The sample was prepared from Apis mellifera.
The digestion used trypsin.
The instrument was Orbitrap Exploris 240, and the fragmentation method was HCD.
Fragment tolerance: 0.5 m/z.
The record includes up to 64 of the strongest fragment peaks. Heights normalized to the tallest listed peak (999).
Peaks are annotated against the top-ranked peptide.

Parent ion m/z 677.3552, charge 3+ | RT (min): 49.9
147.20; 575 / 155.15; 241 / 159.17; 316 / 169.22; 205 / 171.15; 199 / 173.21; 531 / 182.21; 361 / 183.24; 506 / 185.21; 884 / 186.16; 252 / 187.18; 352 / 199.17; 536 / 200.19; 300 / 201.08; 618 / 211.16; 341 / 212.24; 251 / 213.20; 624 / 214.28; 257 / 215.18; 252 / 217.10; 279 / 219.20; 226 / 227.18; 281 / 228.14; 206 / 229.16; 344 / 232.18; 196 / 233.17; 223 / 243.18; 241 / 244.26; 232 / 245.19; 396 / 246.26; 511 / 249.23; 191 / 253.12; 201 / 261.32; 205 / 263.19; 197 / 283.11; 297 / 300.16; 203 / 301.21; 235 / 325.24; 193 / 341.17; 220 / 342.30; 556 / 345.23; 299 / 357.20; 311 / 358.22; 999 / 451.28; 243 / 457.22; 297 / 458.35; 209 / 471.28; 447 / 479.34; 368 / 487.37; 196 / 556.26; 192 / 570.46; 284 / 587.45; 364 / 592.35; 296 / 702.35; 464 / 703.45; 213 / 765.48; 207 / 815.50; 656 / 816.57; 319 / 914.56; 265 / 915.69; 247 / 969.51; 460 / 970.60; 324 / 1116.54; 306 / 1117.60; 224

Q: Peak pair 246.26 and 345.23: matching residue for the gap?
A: The peaks are 98.97 apart, matching valine (V) with residue mass 99.07.

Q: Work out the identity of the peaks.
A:
y1+: 147.20
y2+: 246.26
y3+: 345.23
y3++: 173.21
y5+: 587.45
y6+: 702.35
y7+: 815.50
y8+: 914.56
b2+: 227.18
b3+: 342.30
b4+: 479.34
b5+: 592.35
b8+: 969.51
b9+: 1116.54
y5-NH3+: 570.46
a2+: 199.17
y6+ M+1: 703.45
y7+ M+1: 816.57
b8+ M+1: 970.60
b9+ M+1: 1117.60

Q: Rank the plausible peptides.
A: LLDHIFDDM(ox)VIDELVVK
Certainty: confident

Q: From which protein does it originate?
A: Dolichyl-diphosphooligosaccharide--protein glycosyltransferase subunit 1 (Rpn1, A0A7M6UGK8), residues 354 to 370.

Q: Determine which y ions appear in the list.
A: y1, y2, y3, y5, y6, y7 and y8.

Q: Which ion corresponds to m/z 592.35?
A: The peak at m/z 592.35 belongs to b5+, i.e. the first 5 residues (LLDHI), charge 1+.

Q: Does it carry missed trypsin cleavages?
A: Missed cleavages: none.